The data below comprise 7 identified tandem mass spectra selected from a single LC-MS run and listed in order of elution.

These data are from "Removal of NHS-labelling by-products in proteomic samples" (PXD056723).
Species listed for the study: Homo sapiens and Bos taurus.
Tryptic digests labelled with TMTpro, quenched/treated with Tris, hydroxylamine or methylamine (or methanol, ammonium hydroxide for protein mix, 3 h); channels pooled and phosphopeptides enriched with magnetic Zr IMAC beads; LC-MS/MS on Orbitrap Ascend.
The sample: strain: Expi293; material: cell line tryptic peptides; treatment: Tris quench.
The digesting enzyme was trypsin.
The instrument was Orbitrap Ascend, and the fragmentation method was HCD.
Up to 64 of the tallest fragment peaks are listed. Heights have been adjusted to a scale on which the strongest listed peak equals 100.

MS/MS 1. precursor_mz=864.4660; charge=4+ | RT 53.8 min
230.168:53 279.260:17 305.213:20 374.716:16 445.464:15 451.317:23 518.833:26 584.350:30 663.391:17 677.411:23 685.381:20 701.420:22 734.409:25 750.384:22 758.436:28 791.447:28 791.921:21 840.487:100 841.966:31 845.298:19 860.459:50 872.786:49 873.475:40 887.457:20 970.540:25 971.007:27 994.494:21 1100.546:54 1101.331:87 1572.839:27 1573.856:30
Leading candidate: (tmtpro)-K(tmtpro)LGEMWNNTAADDK(tmtpro)QPYEK(tmtpro) (90%)
Bonds covered: 8 of 18
Ions assigned: cleaved tag at 305.213; y1 at 451.317; b4^2+ at 518.833; b5^2+ at 584.350; b7^2+ at 734.409; y7^2+ at 758.436; b8^2+ at 791.447; y4 at 840.487; b9^2+ at 841.966

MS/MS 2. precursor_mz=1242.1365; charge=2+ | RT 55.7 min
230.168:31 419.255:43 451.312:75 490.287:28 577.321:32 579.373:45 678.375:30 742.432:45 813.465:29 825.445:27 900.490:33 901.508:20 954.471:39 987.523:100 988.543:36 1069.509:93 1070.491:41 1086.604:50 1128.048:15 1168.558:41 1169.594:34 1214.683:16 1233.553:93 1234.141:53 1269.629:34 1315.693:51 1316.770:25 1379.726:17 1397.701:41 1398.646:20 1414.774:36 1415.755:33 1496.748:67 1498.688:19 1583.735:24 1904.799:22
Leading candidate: (tmtpro)-NASTFEDVTQVSSAYQK(tmtpro) (99%)
Bonds covered: 16 of 16
Source protein: Src substrate cortactin (CTTN, Q14247)
Ions assigned: b1 at 419.255; y1 at 451.312; b2 at 490.287; b3 at 577.321; y2 at 579.373; b4 at 678.375; y3 at 742.432; y4 at 813.465; b5 at 825.445; y5 at 900.490; b6 at 954.471; y6 at 987.523; b7 at 1069.509; y7 at 1086.604; b8 at 1168.558; y8 at 1214.683; b9 at 1269.629; y9 at 1315.693; b10 at 1397.701; y10 at 1414.774; b11 at 1496.748

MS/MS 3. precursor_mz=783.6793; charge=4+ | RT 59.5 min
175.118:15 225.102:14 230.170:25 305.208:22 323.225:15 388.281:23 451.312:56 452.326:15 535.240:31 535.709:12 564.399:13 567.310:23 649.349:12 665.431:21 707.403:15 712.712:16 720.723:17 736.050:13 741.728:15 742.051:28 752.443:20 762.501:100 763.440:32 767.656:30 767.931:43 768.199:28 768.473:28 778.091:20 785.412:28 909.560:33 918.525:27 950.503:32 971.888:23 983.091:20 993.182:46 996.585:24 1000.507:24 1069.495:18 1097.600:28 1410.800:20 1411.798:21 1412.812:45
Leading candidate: (tmtpro)-M(ox)DSTANEVEAVK(tmtpro)VHSFPTLK(tmtpro) (90%)
Bonds covered: 7 of 19
Ions assigned: y1 at 451.312; y2 at 564.399; b14^3+ at 712.712; b15^3+ at 741.728; y4 at 762.501; y5 at 909.560; b12^2+ at 950.503; y6 at 996.585; b7 at 1069.495

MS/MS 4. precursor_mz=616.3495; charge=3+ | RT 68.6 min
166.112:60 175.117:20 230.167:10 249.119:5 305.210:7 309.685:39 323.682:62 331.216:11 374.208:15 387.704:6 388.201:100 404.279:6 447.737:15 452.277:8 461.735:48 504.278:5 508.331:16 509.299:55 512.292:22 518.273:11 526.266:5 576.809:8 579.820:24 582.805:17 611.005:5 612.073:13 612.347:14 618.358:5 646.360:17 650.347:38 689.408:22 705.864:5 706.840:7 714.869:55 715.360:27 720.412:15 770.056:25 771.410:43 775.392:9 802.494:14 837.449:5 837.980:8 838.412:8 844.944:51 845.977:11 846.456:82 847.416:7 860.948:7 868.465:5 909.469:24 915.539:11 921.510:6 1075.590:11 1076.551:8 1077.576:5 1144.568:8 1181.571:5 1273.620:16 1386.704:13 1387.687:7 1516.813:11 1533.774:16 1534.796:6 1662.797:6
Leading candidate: (tmtpro)-VLGDLIFNQPDRR (90%)
Bonds covered: 5 of 12
Ions assigned: y2^2+ at 166.112; y1 at 175.117; cleaved tag at 305.210; y2 at 331.216; b1 at 404.279; y4-NH3 at 526.266; y9^2+ at 579.820; b4 at 689.408; b5 at 802.494; b11 at 1516.813

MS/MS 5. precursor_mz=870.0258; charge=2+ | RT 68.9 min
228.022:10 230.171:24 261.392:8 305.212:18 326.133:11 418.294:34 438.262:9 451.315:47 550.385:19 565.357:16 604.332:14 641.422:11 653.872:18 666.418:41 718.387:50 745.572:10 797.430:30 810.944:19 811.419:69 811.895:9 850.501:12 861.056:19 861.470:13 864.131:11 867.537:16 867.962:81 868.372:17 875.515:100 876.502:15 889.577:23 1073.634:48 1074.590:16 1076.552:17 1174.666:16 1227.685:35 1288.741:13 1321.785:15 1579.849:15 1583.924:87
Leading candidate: (tmtpro)-LFTPSPEIVK(tmtpro) (99%)
Bonds covered: 6 of 9
Source protein: Polyribonucleotide nucleotidyltransferase 1, mitochondrial (PNPT1, Q8TCS8)
Ions assigned: cleaved tag at 305.212; b1 at 418.294; y1 at 451.315; y2 at 550.385; b2 at 565.357; b3 at 666.418; b5 at 850.501; y5 at 889.577; y7 at 1073.634; b9 at 1288.741; y9 at 1321.785

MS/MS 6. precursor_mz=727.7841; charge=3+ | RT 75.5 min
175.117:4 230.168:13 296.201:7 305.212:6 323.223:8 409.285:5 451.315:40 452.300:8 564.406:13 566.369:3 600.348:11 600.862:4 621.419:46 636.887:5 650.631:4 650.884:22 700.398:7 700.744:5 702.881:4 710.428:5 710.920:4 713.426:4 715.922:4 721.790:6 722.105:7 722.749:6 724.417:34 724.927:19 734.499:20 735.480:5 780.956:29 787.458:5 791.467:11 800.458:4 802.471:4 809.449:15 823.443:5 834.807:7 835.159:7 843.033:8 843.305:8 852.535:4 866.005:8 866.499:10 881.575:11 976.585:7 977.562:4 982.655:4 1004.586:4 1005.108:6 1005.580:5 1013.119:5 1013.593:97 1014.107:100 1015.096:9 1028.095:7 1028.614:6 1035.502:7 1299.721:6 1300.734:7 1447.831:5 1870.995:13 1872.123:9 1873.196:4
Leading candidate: (tmtpro)-FRPVPLGQTFLGIK(tmtpro) (90%)
Bonds covered: 6 of 13
Ions assigned: cleaved tag at 305.212; y1 at 451.315; y2 at 564.406; b8^2+ at 600.348; y3 at 621.419; b9^2+ at 650.884; p-H2O^3+ at 721.790; p-NH3^3+ at 722.105; b10^2+ at 724.417; y4 at 734.499; b11^2+ at 780.956; b4-NH3 at 787.458; b12-H2O^2+ at 800.458; b13^2+ at 866.005; b13^2+ iso1 at 866.499; y5 at 881.575; b9 at 1300.734; b10 at 1447.831

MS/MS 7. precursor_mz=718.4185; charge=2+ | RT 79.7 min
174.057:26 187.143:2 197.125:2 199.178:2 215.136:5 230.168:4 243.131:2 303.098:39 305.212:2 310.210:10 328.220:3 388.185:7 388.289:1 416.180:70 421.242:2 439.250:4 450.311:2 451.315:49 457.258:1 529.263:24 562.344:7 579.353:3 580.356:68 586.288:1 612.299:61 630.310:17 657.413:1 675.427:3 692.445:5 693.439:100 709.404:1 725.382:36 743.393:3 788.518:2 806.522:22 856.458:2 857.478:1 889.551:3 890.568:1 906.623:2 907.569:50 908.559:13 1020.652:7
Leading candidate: (ac)-MELITILEK(tmtpro) (99%)
Bonds covered: 8 of 8
Ions assigned: b1 at 174.057; internal-IT-CO at 187.143; internal-IT-H2O at 197.125; internal-IT at 215.136; internal-EL at 243.131; b2 at 303.098; cleaved tag at 305.212; internal-LIT-H2O at 310.210; internal-LIT at 328.220; a3 at 388.185; b3 at 416.180; y1 at 451.315; internal-ELIT at 457.258; b4 at 529.263; y2-H2O at 562.344; y2 at 580.356; b5-H2O at 612.299; b5 at 630.310; y3-H2O at 675.427; y3 at 693.439; p-H2O^2+ at 709.404; b6-H2O at 725.382; b6 at 743.393; y4-H2O at 788.518; y4 at 806.522; y5-H2O at 889.551; y5 at 907.569; y6 at 1020.652